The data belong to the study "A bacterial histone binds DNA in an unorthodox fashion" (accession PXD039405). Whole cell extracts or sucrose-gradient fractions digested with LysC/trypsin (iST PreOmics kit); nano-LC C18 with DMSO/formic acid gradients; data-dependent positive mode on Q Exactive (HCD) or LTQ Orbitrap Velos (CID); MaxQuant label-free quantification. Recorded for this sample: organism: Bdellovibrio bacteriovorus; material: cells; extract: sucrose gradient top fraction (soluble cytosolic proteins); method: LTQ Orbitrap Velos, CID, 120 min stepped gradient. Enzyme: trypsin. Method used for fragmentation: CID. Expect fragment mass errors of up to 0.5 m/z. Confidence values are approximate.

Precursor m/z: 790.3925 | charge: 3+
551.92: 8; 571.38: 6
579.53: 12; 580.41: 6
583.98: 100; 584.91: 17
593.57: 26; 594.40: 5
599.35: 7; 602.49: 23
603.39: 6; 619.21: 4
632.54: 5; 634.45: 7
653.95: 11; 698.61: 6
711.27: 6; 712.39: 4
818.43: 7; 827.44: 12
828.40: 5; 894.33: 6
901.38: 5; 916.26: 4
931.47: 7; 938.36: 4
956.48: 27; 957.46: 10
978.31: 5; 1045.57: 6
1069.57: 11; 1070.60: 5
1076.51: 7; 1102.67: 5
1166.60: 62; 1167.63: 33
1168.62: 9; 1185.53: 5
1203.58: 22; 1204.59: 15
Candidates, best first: {"MSK[Carbamidomethyl]VEADLNGTPIEVETTSYK": "60%"}
Identified fragments:
551.92  b10(2+)
583.98  y10(2+)
593.57  b11-H2O(2+)
599.35  y5
602.49  b11(2+)
634.45  y11(2+)
653.95  y12-H2O(2+)
818.43  b7
827.44  y7
828.40  y7 isotope
931.47  b8
956.48  y8
957.46  y8 isotope
1045.57  b9
1069.57  y9
1070.60  y9 isotope
1102.67  b10
1166.60  y10
1167.63  y10 isotope
1185.53  b11-H2O
1203.58  b11
1204.59  b11 isotope